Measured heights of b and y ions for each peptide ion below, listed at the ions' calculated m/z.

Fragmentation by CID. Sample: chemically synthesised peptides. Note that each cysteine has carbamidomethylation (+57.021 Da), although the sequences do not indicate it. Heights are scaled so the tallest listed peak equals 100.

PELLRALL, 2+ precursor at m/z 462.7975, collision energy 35
227.103	46	b_2
245.186	3	y_2
305.190	8	b_5(2+)
340.187	31	b_3
349.750	1	y_6(2+)
397.250	81	b_7(2+)
453.271	21	b_4
472.324	15	y_4
585.408	35	y_5
609.372	7	b_5
680.409	15	b_6
698.492	100	y_6
793.493	17	b_7
827.535	20	y_7

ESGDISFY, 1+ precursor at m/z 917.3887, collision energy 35
329.150	5	y_2
389.130	7	b_4
416.182	6	y_3
502.214	43	b_5
529.266	6	y_4
589.246	27	b_6
644.293	1	y_5
701.314	10	y_6
736.315	100	b_7
788.346	1	y_7

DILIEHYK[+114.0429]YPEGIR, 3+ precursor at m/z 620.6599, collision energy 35
229.118	15	b_2
286.164	9	y_5(2+)
342.202	13	b_3
345.224	3	y_3
367.695	4	y_6(2+)
455.286	5	b_4
474.267	3	y_4
488.764	4	y_7(2+)
563.798	9	b_8(2+)
570.296	3	y_8(2+)
571.320	41	y_5
584.329	3	b_5
638.825	7	y_9(2+)
645.330	9	b_9(2+)
693.856	10	b_10(2+)
703.347	27	y_10(2+)
721.388	2	b_6
734.383	16	y_6
758.378	4	b_11(2+)
759.889	77	y_11(2+)
786.888	1	b_12(2+)
816.431	100	y_12(2+)
843.430	1	b_13(2+)
872.973	1	y_13(2+)
884.451	3	b_7
976.521	1	y_7
1126.589	1	b_8
1289.652	2	b_9

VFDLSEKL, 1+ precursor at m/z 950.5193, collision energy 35
362.171	69	b_3
389.239	15	y_3
475.255	22	b_4
476.271	49	y_4
562.287	28	b_5
589.356	97	y_5
691.330	100	b_6
704.383	51	y_6
819.425	55	b_7
851.451	12	y_7

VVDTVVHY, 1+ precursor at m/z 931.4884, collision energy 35
314.171	3	b_3
319.140	42	y_2
415.219	14	b_4
418.208	30	y_3
514.287	28	b_5
517.277	5	y_4
613.356	21	b_6
618.325	22	y_5
733.352	13	y_6
750.414	100	b_7
832.420	1	y_7

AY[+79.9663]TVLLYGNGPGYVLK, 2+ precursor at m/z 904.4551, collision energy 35
260.197	1	y_2
315.074	4	b_2
359.265	6	y_3
416.122	6	b_3
515.190	8	b_4
522.329	3	y_4
579.350	2	y_5
590.822	2	y_11(2+)
628.274	22	b_5
676.403	13	y_6
733.424	20	y_7
741.358	39	b_6
747.422	4	y_14(2+)
847.467	12	y_8
961.443	5	b_8
1067.552	100	y_10
1075.486	8	b_9
1132.507	8	b_10
1180.636	51	y_11
1229.560	1	b_11
1286.582	2	b_12
1293.720	20	y_12
1392.789	5	y_13
1449.645	7	b_13
1493.836	3	y_14
1548.713	8	b_14
1661.797	6	b_15

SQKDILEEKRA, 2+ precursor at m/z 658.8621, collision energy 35
216.098	7	b_2
246.156	5	y_2
343.198	7	b_6(2+)
373.214	5	y_6(2+)
374.251	34	y_3
459.220	37	b_4
472.240	15	b_8(2+)
487.269	15	y_8(2+)
503.294	41	y_4
536.288	32	b_9(2+)
551.317	90	y_9(2+)
572.304	49	b_5
614.338	51	b_10(2+)
615.346	41	y_10(2+)
632.336	100	y_5
685.388	7	b_6
745.420	59	y_6
814.430	12	b_7
858.504	78	y_7
943.473	15	b_8
973.531	78	y_8
1071.568	7	b_9
1101.626	34	y_9

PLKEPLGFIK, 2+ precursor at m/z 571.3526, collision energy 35
211.144	12	b_2
260.197	8	y_2
283.171	2	b_5(2+)
339.239	13	b_3
339.713	2	b_6(2+)
402.237	1	y_7(2+)
407.265	3	y_3
441.758	7	b_8(2+)
464.287	12	y_4
466.284	43	y_8(2+)
468.282	43	b_4
498.300	9	b_9(2+)
522.826	22	y_9(2+)
565.334	1	b_5
577.371	2	y_5
674.424	100	y_6
678.419	6	b_6
735.440	4	b_7
803.466	69	y_7
882.508	11	b_8
931.561	81	y_8
995.592	20	b_9
1044.645	8	y_9

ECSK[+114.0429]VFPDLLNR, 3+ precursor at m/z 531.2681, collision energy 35
175.119	2	y_1
289.162	6	y_2
290.081	2	b_2
315.682	2	y_5(2+)
359.663	4	b_5(2+)
364.208	100	y_6(2+)
377.113	1	b_3
402.246	18	y_3
433.197	25	b_6(2+)
437.743	42	y_7(2+)
481.724	5	b_7(2+)
487.277	8	y_8(2+)
515.330	19	y_4
539.237	1	b_8(2+)
595.779	5	b_9(2+)
608.346	4	y_9(2+)
619.250	2	b_4
630.357	15	y_5
651.862	8	y_10(2+)
652.321	9	b_10(2+)
709.343	4	b_11(2+)
718.319	11	b_5
727.410	96	y_6
731.877	4	y_11(2+)
865.387	12	b_6
874.478	5	y_7
973.547	1	y_8

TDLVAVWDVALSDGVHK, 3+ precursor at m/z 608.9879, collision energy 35
217.082	6	b_2
284.172	1	y_2
330.166	12	b_3
383.240	6	y_3
429.234	8	b_4
440.262	2	y_4
500.271	3	b_5
520.772	2	y_10(2+)
599.340	4	b_6
642.321	3	y_6
663.346	18	y_12(2+)
698.865	100	y_13(2+)
748.399	56	y_14(2+)
755.405	6	y_7
785.419	1	b_7
804.941	85	y_15(2+)
826.442	3	y_8
839.925	4	b_16(2+)
862.454	5	y_16(2+)

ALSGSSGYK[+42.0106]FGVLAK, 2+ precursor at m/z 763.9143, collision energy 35
218.150	3	y_2
272.160	2	b_3
329.182	2	b_4
331.234	30	y_3
416.214	7	b_5
430.302	13	y_4
487.324	39	y_5
503.246	8	b_6
520.756	2	b_10(2+)
556.311	5	y_10(2+)
560.267	4	b_7
598.801	1	b_12(2+)
599.827	2	y_11(2+)
628.338	11	y_12(2+)
634.392	52	y_6
655.343	3	b_13(2+)
671.854	100	y_13(2+)
690.862	2	b_14(2+)
723.331	10	b_8
728.396	7	y_14(2+)
804.498	40	y_7
893.436	22	b_9
967.561	26	y_8
1024.583	67	y_9
1040.505	20	b_10
1097.526	10	b_11
1111.615	49	y_10
1196.595	43	b_12
1198.647	17	y_11
1255.668	16	y_12
1309.679	26	b_13
1342.700	17	y_13
1380.716	20	b_14

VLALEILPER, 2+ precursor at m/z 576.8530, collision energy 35
213.160	12	b_2
284.197	16	b_3
314.195	2	y_5(2+)
397.281	10	b_4
401.214	100	y_3
470.777	6	y_8(2+)
514.298	52	y_4
526.324	26	b_5
527.319	8	y_9(2+)
627.382	45	y_5
639.408	47	b_6
752.492	67	b_7
756.425	47	y_6
869.509	17	y_7
940.546	38	y_8
978.587	2	b_9

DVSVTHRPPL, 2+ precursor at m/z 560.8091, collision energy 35
215.103	12	b_2
229.155	18	y_2
302.135	14	b_3
310.187	9	y_5(2+)
326.207	62	y_3
360.711	30	y_6(2+)
398.209	2	b_7(2+)
401.203	3	b_4
410.245	21	y_7(2+)
446.735	7	b_8(2+)
453.761	100	y_8(2+)
482.309	46	y_4
495.262	70	b_9(2+)
502.251	13	b_5
503.296	82	y_9(2+)
619.367	68	y_5
639.310	7	b_6
720.415	95	y_6
795.411	65	b_7
819.484	10	y_7
892.464	3	b_8
906.516	21	y_8
989.516	1	b_9

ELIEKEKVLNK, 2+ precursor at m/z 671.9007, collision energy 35
243.134	9	b_2
485.261	9	b_4
541.826	18	b_9(2+)
550.837	100	y_9(2+)
598.848	27	b_10(2+)
601.403	18	y_5
607.379	45	y_10(2+)
613.356	9	b_5
730.446	9	y_6
742.398	9	b_6
858.541	9	y_7
987.583	18	y_8